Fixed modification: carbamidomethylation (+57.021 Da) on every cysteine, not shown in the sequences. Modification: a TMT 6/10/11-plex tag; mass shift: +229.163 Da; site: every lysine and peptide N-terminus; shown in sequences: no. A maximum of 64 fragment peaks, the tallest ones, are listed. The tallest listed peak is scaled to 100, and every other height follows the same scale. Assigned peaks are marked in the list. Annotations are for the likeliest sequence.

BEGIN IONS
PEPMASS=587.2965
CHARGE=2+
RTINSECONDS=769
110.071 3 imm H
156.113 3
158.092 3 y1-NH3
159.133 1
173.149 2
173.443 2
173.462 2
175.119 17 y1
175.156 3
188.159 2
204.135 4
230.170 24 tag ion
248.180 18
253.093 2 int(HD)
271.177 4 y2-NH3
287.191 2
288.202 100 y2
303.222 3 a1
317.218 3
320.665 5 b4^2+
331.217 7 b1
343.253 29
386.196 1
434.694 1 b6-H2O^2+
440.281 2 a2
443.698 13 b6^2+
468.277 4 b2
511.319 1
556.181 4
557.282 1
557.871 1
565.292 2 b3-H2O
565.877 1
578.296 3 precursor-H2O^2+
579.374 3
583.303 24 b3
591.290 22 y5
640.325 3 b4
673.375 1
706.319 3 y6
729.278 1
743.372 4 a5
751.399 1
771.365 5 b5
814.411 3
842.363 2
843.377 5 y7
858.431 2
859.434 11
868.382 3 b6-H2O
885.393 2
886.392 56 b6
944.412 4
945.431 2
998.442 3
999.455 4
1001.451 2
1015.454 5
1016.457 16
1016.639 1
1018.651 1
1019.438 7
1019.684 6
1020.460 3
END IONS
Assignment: THDGMDLR
Match confidence: firm
Mods: only the fixed ones | Formula: C45[13C]4H81N14[15N]O16S | Mass error: -2.3 ppm | Share of listed intensity explained: 67% | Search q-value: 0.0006 | Measured neutral mass: 1172.578 Da | Residues the ladder does not order: none

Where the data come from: The sample derives from Arabidopsis thaliana. Conditions of this sample: material: seedling. Proteins were digested with trypsin. Recorded with HCD fragmentation (instrument: Q Exactive).